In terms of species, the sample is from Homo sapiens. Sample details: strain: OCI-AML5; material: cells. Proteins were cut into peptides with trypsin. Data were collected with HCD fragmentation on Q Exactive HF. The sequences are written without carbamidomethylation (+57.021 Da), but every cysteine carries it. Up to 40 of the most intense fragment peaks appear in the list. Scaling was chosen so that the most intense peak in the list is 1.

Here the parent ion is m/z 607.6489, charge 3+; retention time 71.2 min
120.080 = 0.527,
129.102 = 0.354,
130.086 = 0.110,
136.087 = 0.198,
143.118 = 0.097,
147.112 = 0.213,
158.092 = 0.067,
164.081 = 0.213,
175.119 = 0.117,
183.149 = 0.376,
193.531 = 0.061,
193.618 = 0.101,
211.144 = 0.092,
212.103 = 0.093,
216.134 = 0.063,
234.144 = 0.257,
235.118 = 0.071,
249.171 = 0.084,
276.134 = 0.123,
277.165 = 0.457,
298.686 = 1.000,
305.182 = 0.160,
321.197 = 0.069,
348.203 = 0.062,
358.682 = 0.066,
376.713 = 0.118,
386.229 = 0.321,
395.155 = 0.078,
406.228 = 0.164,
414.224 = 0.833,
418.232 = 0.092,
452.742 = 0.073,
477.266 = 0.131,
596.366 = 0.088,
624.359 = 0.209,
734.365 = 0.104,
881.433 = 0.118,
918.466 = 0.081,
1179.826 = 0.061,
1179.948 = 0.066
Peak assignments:
mz,ion
147.11,y1
234.14,y2
305.18,y3
406.23,y4
477.27,y5
734.37,y7
881.43,y8
164.08,b1
277.17,b2
414.22,b3
624.36,b5
376.71,b6²⁺
129.10,y1-H2O
130.09,y1-NH3
216.13,y2-H2O
358.68,y7-H2O²⁺
418.23,b7-H2O²⁺
136.09,a1
249.17,a2
386.23,a3
596.37,a5
183.15,int. PI-CO
211.14,int. PI
235.12,int. HP
276.13,int. FQ
348.20,int. LHP
120.08,F immonium
Likeliest peptide: [+26.0157]-HLHPIQTSFQEATASK
Certainty: 90%
Theoretical neutral mass: 1819.9217 Da
Explained intensity: 74%
Organism: Homo sapiens
Measured neutral mass: 1819.925 Da